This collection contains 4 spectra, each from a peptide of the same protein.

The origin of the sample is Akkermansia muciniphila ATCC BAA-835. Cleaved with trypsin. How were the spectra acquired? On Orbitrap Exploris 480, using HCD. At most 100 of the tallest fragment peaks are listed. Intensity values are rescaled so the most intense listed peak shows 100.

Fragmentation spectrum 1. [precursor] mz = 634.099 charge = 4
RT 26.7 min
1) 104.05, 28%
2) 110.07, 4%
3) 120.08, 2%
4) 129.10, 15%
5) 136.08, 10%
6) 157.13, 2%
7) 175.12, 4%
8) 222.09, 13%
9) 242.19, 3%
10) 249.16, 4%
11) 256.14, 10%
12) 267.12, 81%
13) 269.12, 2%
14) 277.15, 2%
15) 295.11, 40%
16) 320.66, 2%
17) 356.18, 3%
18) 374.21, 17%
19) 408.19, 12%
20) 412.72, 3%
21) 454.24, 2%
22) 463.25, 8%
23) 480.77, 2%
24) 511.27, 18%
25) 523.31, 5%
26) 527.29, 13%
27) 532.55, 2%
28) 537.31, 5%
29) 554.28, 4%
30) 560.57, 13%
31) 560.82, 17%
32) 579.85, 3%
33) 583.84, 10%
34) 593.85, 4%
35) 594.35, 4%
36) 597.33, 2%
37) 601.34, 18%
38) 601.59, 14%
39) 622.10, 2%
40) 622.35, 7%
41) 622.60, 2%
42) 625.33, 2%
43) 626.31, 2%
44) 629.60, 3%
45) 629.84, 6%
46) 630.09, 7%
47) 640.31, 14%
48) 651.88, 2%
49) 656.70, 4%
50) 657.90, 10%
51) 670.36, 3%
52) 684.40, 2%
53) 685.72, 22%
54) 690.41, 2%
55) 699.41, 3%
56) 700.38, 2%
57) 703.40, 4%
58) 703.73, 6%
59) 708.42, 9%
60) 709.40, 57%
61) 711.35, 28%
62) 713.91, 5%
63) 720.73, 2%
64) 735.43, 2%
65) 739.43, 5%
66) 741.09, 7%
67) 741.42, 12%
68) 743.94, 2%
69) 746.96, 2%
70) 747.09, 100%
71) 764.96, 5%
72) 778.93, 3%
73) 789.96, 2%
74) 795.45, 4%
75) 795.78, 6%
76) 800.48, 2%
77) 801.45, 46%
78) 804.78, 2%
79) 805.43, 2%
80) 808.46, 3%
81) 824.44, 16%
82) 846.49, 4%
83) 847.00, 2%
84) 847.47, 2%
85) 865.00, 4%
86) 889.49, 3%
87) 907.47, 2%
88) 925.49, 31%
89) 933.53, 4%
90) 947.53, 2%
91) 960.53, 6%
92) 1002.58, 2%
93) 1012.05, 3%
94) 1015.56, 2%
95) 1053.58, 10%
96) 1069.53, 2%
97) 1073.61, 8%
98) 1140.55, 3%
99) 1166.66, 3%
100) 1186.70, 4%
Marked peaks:
| m/z | ion |
|---|---|
| 104.05 | imm(M) |
| 110.07 | imm(H) |
| 120.08 | imm(F) |
| 136.08 | imm(Y) |
| 175.12 | y1 |
| 242.19 | internal LK |
| 249.16 | internal YL-CO |
| 256.14 | y5++ |
| 267.12 | a2 |
| 277.15 | internal YL |
| 295.11 | b2 |
| 320.66 | y6++ |
| 356.18 | y7++ |
| 374.21 | y4 |
| 408.19 | b3 |
| 412.72 | y8++ |
| 454.24 | y9-H2O++ |
| 463.25 | y9++ |
| 511.27 | y5 |
| 527.29 | y10++ |
| 554.28 | b9++ |
| 560.57 | y20++++ |
| 560.82 | y20++++ isotope |
| 583.84 | y11++ |
| 601.34 | y21++++ |
| 601.59 | y21++++ isotope |
| 629.60 | parent-H2O++++ |
| 629.84 | parent-NH3++++ |
| 630.09 | parent-NH3++++ isotope |
| 656.70 | y17+++ |
| 685.72 | y18+++ |
| 709.40 | y19+++ |
| 711.35 | y7 |
| 713.91 | y13++ |
| 720.73 | b18+++ |
| 747.09 | y20+++ |
| 801.45 | y21+++ |
| 824.44 | y8 |
| 907.47 | y9-H2O |
| 925.49 | y9 |
| 947.53 | b16++ |
| 1012.05 | b17++ |
| 1053.58 | y10 |
| 1166.66 | y11 |
Candidate: MYLASQRKEFILKTLAEHGAAR
Conf.: confident, 99%
Lower-ranked matches: none found

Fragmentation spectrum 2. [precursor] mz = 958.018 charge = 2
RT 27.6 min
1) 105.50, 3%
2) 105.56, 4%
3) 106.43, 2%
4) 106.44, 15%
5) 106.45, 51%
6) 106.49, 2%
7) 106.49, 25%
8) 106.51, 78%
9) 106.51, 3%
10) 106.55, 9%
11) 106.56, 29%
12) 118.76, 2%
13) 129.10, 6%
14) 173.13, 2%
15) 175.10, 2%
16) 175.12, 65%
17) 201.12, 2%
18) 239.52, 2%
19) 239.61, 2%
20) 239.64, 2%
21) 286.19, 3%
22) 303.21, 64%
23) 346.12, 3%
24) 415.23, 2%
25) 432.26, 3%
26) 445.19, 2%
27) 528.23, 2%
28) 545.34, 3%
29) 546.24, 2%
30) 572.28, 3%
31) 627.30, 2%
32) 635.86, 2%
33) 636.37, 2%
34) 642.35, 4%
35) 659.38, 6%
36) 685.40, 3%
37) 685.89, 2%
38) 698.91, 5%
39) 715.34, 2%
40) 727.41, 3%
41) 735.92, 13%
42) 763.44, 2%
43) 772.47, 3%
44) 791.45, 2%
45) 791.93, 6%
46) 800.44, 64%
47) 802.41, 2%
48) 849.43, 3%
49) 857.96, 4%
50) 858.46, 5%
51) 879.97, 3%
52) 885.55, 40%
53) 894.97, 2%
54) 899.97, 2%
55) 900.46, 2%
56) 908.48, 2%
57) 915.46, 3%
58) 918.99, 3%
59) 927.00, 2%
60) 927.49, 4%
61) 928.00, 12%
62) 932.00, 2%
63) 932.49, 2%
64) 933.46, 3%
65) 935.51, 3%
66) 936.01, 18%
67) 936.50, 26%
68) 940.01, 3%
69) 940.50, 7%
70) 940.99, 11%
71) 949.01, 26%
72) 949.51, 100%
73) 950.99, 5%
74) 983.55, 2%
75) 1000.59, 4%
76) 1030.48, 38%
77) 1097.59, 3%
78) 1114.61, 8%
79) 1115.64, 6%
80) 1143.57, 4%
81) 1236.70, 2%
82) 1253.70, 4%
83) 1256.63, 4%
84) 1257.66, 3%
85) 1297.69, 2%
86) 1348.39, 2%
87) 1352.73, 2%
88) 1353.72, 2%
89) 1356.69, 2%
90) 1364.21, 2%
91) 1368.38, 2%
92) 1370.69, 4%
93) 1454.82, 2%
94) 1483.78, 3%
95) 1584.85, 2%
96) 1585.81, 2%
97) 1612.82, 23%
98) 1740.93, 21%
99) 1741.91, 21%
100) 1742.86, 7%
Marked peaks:
| m/z | ion |
|---|---|
| 173.13 | a2 |
| 175.12 | y1 |
| 201.12 | b2 |
| 286.19 | y2-NH3 |
| 303.21 | y2 |
| 346.12 | internal TDE |
| 415.23 | y3-NH3 |
| 432.26 | y3 |
| 445.19 | b4 |
| 528.23 | b5-H2O |
| 545.34 | y4 |
| 546.24 | b5 |
| 572.28 | b10++ |
| 627.30 | b6-H2O |
| 635.86 | y10++ |
| 636.37 | y10++ isotope |
| 642.35 | y5-NH3 |
| 659.38 | y5 |
| 685.40 | y11++ |
| 727.41 | y12-NH3++ |
| 735.92 | y12++ |
| 772.47 | y6 |
| 791.93 | y13-NH3++ |
| 800.44 | y13++ |
| 849.43 | y14-NH3++ |
| 857.96 | y14++ |
| 858.46 | y14++ isotope |
| 885.55 | y7 |
| 899.97 | y15-NH3++ |
| 908.48 | y15++ |
| 915.46 | b8 |
| 949.01 | parent-H2O++ |
| 949.51 | parent-NH3++ |
| 983.55 | y8-NH3 |
| 1000.59 | y8 |
| 1030.48 | b9 |
| 1097.59 | y9-NH3 |
| 1114.61 | y9 |
| 1143.57 | b10 |
| 1253.70 | y10-NH3 |
| 1256.63 | b11 |
| 1370.69 | b12 |
| 1483.78 | b13 |
| 1612.82 | b14 |
| 1740.93 | b15 |
Candidate: VTDETVRNDLINLEKR
Conf.: confident, 99%
Lower-ranked matches: none found

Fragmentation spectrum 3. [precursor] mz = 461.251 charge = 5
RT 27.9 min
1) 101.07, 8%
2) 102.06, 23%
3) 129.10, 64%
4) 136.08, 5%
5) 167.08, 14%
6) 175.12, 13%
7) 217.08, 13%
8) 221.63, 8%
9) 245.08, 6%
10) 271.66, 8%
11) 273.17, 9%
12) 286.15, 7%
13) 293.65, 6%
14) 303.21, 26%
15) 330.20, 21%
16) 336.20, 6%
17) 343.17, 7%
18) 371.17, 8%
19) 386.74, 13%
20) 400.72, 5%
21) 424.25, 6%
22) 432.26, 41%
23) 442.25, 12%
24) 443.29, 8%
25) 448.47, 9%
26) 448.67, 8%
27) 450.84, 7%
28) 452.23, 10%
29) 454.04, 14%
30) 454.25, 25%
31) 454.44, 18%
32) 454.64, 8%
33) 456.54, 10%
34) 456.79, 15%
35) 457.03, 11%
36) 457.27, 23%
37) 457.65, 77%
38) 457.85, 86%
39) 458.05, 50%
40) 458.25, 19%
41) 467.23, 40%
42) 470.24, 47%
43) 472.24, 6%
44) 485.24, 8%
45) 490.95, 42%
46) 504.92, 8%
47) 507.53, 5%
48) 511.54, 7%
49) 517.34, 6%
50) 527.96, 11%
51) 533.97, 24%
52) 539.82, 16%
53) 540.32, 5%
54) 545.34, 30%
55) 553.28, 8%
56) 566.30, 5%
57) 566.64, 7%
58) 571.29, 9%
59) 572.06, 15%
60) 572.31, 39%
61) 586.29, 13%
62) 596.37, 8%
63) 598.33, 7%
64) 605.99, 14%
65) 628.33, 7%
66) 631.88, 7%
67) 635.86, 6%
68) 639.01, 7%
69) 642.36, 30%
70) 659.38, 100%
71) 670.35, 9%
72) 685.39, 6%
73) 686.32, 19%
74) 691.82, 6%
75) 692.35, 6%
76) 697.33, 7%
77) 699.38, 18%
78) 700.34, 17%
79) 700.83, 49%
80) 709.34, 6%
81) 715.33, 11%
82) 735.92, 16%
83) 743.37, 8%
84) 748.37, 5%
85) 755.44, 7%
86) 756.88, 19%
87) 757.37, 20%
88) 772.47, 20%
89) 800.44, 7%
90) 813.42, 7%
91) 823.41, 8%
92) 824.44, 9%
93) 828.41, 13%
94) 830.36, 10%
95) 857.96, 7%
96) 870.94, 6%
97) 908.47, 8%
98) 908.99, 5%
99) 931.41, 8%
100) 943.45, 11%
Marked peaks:
| m/z | ion |
|---|---|
| 101.07 | a1 |
| 102.06 | imm(E) |
| 175.12 | y1 |
| 217.08 | internal TD |
| 245.08 | internal DE |
| 273.17 | y4++ |
| 286.15 | b5-NH3++ |
| 303.21 | y2 |
| 330.20 | y5++ |
| 343.17 | b6-H2O++ |
| 371.17 | b3-NH3 |
| 386.74 | y6++ |
| 424.25 | y10+++ |
| 432.26 | y3 |
| 457.27 | y11+++ |
| 457.65 | parent-H2O^5 |
| 457.85 | parent-NH3^5 |
| 458.05 | parent-NH3^5 isotope |
| 458.25 | parent-NH3^5 2nd isotope |
| 467.23 | b8++ |
| 470.24 | b4-NH3 |
| 485.24 | internal VRND |
| 490.95 | y12+++ |
| 533.97 | y13+++ |
| 545.34 | y4 |
| 571.29 | b5-NH3 |
| 572.31 | y14+++ |
| 586.29 | b10-NH3++ |
| 605.99 | y15+++ |
| 635.86 | y10++ |
| 639.01 | y16+++ |
| 642.36 | y5-NH3 |
| 659.38 | y5 |
| 686.32 | b6-NH3 |
| 700.34 | b12-H2O++ |
| 700.83 | b12-NH3++ |
| 709.34 | b12++ |
| 735.92 | y12++ |
| 755.44 | y6-NH3 |
| 756.88 | b13-H2O++ |
| 757.37 | b13-NH3++ |
| 772.47 | y6 |
| 800.44 | y13++ |
| 813.42 | b14-H2O++ |
| 857.96 | y14++ |
| 870.94 | b15-NH3++ |
Candidate: QMKVTDETVRNDLINLEKR
Conf.: confident, 99%
Lower-ranked matches: none found

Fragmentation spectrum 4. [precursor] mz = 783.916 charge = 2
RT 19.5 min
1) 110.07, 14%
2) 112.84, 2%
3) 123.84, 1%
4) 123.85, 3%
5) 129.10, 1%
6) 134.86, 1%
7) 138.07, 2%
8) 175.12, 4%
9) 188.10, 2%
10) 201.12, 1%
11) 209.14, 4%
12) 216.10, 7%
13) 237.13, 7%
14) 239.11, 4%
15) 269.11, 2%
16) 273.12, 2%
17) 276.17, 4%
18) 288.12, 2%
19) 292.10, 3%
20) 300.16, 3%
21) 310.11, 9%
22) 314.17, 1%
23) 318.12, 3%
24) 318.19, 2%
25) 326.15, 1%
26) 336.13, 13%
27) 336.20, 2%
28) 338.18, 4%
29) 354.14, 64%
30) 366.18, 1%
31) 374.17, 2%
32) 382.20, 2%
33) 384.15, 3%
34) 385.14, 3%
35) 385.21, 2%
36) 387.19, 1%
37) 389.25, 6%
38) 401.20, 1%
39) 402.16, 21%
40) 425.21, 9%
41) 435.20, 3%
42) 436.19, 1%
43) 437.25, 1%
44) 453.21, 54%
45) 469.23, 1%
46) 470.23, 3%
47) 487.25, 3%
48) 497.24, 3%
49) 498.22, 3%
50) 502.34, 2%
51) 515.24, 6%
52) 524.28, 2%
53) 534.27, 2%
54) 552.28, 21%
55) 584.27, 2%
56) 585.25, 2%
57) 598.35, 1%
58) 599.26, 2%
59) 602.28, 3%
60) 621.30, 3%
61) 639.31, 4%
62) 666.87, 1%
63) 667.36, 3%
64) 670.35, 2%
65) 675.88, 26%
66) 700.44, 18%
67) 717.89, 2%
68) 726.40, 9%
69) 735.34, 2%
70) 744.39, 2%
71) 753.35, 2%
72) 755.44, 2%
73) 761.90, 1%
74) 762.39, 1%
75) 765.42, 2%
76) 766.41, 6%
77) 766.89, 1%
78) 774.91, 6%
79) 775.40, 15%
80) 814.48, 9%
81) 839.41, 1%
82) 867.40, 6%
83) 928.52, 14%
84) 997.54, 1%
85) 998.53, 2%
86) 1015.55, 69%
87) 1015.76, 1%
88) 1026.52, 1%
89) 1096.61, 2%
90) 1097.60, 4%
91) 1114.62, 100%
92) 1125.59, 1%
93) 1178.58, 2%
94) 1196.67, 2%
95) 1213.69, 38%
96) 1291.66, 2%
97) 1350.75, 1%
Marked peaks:
| m/z | ion |
|---|---|
| 110.07 | imm(H) |
| 175.12 | y1 |
| 209.14 | internal HV-CO |
| 237.13 | internal HV |
| 239.11 | internal TH |
| 276.17 | y2 |
| 326.15 | a3 |
| 336.13 | b3-H2O |
| 336.20 | internal HVV |
| 338.18 | internal THV |
| 354.14 | b3 |
| 389.25 | y3 |
| 425.21 | a4 |
| 435.20 | b4-H2O |
| 437.25 | internal THVV |
| 453.21 | b4 |
| 502.34 | y4 |
| 524.28 | a5 |
| 534.27 | b5-H2O |
| 552.28 | b5 |
| 621.30 | b6-H2O |
| 639.31 | b6 |
| 666.87 | y12-H2O++ |
| 667.36 | y12-NH3++ |
| 675.88 | y12++ |
| 700.44 | y6 |
| 717.89 | y13-NH3++ |
| 726.40 | y13++ |
| 735.34 | b7-H2O |
| 753.35 | b7 |
| 774.91 | parent-H2O++ |
| 775.40 | parent-NH3++ |
| 814.48 | y7 |
| 839.41 | a8 |
| 867.40 | b8 |
| 928.52 | y8 |
| 997.54 | y9-H2O |
| 998.53 | y9-NH3 |
| 1015.55 | y9 |
| 1096.61 | y10-H2O |
| 1097.60 | y10-NH3 |
| 1114.62 | y10 |
| 1178.58 | b11 |
| 1196.67 | y11-NH3 |
| 1213.69 | y11 |
| 1291.66 | b12 |
| 1350.75 | y12 |
Candidate: DTHVVSNNPTLLTR
Conf.: confident, 99%
Lower-ranked matches: none found

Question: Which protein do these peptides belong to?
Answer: Transcriptional regulator, DeoR family (Amuc_0468, B2UNT6).

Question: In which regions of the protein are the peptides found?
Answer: MYLASQRKEFILKTLAEHGAAR (1-22), QMKVTDETVRNDLINLEKR (29-47), VTDETVRNDLINLEKR (32-47), DTHVVSNNPTLLTR (112-125).

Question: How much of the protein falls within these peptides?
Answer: Together they cover 55 out of 249 residues (22%).